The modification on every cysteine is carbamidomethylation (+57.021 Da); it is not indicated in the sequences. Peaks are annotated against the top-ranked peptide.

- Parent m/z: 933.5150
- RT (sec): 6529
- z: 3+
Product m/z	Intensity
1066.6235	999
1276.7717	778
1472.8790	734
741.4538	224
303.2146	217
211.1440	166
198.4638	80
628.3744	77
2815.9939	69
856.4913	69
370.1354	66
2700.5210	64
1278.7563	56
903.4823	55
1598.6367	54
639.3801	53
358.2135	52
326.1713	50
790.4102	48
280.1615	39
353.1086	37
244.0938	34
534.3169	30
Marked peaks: 211.1440 = int PI, 244.0938 = b3-H2O, 303.2146 = y2, 326.1713 = int PLD, 358.2135 = int PIF, 628.3744 = y5, 741.4538 = y6, 856.4913 = y7, 1066.6235 = y9, 1276.7717 = y11, 1472.8790 = y13
Hits:
- SSSGSPIFFTTTLPVPIPLDLPLDKR (prob. 90%)
Modified residues: none; Elemental formula: C130H208N30O38; Intensity explained: 84%; Neutral mass: 2797.523 Da; Stretches of unproven order: S1-L13, P14-V15, P16-I17, P18-L19, P22-D24, K25-R26

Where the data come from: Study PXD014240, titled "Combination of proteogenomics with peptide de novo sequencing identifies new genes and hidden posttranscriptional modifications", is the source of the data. The sample was sourced from Sordaria macrospora. Conditions of this sample: strain: R19027 (wild type); genotype: wild type; genome: PRJNA391581; material: mycelium; time: 7 days; medium: BMM liquid medium; method: trypsin digestion, pH 8. Proteolytic enzyme: trypsin.